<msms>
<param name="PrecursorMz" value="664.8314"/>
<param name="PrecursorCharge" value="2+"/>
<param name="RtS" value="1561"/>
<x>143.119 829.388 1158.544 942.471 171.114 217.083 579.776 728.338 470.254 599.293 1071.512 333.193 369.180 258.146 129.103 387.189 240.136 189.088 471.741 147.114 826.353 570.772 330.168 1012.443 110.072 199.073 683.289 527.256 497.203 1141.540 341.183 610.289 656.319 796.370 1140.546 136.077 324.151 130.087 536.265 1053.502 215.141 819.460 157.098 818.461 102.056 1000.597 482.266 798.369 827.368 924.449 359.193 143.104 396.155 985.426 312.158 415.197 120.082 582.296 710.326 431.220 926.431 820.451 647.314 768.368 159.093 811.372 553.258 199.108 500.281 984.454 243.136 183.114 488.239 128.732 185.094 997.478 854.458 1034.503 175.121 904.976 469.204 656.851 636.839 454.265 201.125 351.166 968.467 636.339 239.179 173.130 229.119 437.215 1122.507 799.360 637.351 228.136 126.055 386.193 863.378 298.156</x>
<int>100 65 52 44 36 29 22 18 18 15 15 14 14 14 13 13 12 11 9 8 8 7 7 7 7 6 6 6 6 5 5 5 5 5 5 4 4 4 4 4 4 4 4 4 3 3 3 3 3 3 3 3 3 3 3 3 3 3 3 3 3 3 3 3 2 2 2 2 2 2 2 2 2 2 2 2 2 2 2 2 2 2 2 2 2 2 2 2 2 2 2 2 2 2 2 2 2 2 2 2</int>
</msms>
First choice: GISELTEEHWK
ID confidence: 0.99
Modified residues: none; Molecular formula: C59H89N15O20; Bond coverage: 9 of 10; Order not fixed by the main ion series: G1-I2
Peak annotations:
ion	m/z
y1	147.114
y2	333.193
y3	470.254
y4	599.293
y5	728.338
y6	829.388
y6++	415.197
y7	942.471
y7++	471.741
y8	1071.512
y8++	536.265
y9	1158.544
y9++	579.776
b2	171.114
b3	258.146
b4	387.189
b5	500.281
y1-H2O	129.103
y1-NH3	130.087
y5-H2O	710.326
y6-H2O	811.372
y7-H2O	924.449
y8-H2O	1053.502
y8-H2O++	527.256
y9-H2O	1140.546
y9-H2O++	570.772
b3-H2O	240.136
b4-H2O	369.180
b5-H2O	482.266
a2	143.119
a4	359.193
p-NH3++	656.319
int. IS-CO	173.130
int. IS-H2O	183.114
int. SE-CO	189.088
int. SE-H2O	199.073
int. IS	201.125
int. LT	215.141
int. SE	217.083
int. EL	243.136
int. ISE-H2O	312.158
int. ISE	330.168
int. EEH	396.155
int. TEEH	497.203
immonium E	102.056
immonium H	110.072
immonium W	159.093
y9-H2O M+1	1141.540

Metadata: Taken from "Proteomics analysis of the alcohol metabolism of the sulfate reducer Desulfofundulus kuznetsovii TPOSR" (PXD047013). The sample was sourced from Desulfofundulus sp. TPOSR. The study asks which enzymes a newly isolated thermophilic sulfate reducer uses to oxidise methanol, since its methyl transferase operon is incomplete. Cells were grown with sulfate and methanol, ethanol or lactate as electron donor, in medium with or without cobalt and vitamin B12, and whole-cell proteomes were compared by label-free quantification. The sample: strain: TPOSR (DSM 110707); genome: GCF_011393055.1; material: cells; treatment: methanol (20 mM) as electron donor; time: mid-exponential phase. For digestion, trypsin was used. Fragmentation: HCD; instrument: Orbitrap Exploris 480.